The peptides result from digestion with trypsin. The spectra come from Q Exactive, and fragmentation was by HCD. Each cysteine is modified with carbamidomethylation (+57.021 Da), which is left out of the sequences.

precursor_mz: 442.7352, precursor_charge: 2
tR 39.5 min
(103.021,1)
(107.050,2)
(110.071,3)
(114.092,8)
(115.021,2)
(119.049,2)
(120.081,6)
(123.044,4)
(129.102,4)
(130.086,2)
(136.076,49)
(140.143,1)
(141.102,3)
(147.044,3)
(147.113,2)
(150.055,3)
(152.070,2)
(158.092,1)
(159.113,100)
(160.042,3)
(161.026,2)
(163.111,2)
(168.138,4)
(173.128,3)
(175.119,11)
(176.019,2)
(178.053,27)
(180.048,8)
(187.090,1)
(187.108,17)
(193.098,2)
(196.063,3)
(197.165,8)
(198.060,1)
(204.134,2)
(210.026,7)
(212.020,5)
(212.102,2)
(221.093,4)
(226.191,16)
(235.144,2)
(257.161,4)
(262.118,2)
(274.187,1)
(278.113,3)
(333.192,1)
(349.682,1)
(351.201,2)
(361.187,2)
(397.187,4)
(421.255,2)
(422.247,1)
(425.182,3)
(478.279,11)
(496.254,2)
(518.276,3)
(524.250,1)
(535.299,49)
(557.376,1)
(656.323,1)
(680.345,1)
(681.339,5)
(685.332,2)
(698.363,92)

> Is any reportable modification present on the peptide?
No.

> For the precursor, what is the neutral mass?
883.456 Da, where the mass equals 2 times (m/z − 1.00728).

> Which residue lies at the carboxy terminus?
R, arginine.

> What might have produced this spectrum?
SVYGGFVR
Probability: 99%

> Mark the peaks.
y1	175.12
y2	274.19
y3	421.26
y4	478.28
y5	535.30
y6	698.36
y6(2+)	349.68
b2	187.11
y1-NH3	158.09
y2-NH3	257.16
y5-NH3	518.28
y6-NH3	681.34
a2	159.11
internal YG-CO	193.10
internal YG	221.09
internal GGF	262.12
internal YGG	278.11
internal GGFV	361.19
internal YGGF	425.18
immonium F	120.08
immonium Y	136.08

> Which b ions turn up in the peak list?
b2.